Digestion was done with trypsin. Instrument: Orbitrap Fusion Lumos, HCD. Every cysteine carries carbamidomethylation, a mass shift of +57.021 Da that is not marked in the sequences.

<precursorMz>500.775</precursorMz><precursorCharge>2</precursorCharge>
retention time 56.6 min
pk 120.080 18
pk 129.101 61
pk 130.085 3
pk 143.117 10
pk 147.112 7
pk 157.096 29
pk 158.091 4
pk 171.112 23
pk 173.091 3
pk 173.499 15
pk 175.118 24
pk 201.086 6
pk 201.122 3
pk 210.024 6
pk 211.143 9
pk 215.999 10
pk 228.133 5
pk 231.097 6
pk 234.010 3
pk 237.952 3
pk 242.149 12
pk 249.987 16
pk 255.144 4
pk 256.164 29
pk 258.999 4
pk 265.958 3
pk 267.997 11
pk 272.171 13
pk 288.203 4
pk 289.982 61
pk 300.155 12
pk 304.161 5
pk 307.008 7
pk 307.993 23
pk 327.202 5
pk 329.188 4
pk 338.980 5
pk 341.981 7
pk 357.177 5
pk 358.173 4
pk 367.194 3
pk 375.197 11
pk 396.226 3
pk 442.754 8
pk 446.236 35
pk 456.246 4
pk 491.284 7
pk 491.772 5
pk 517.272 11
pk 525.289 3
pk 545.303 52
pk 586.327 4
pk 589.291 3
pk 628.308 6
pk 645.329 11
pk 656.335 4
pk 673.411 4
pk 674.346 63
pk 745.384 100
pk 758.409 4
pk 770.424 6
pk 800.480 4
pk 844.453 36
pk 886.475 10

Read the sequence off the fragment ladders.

Precursor: m/z 500.775; charge: 2+; neutral mass: 999.535 Da.

y series, C-terminal end first, starting from the mass of water plus a proton (19.018):
y1 175.118: +156.100 = R
y2 304.161: +129.043 = E
y3 375.197: +71.036 = A
y4 446.236: +71.039 = A
y5 545.303: +99.067 = V
y6 674.346: +129.043 = E
y7 745.384: +71.038 = A
y8 844.453: +99.069 = V
Final y -> MH+: 156.09 = possibly R, or G + V (order not shown)

b ladder, read from the N-terminal end, beginning with a proton (1.007):
b 157.096: +156.089 = possibly R, or G + V (order not shown)
b 256.164: +99.068 = V
b 327.202: +71.038 = A
b 456.246: +129.044 = E

That gives <156.089>VAEVAAER; these steps do not settle the rest.

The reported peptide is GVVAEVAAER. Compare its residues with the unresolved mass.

GV weighs 156.090, for the gap of 156.089.
Total: 999.535 Da calculated, 999.535 Da from the precursor.

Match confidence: 99%
Assignments: 129.101 a2 | 143.117 VA-28 internal | 157.096 b2 | 158.091 y1-17 | 171.112 VA internal | 173.091 AE-28 internal | 175.118 y1 | 201.086 AE internal | 242.149 VAA internal | 256.164 b3 | 300.155 VAE internal | 304.161 y2 | 327.202 b4 | 358.173 y3-17 | 375.197 y3 | 446.236 y4 | 456.246 b5 | 491.772 p-18^2 | 545.303 y5 | 656.335 y6-18 | 674.346 y6 | 745.384 y7 | 844.453 y8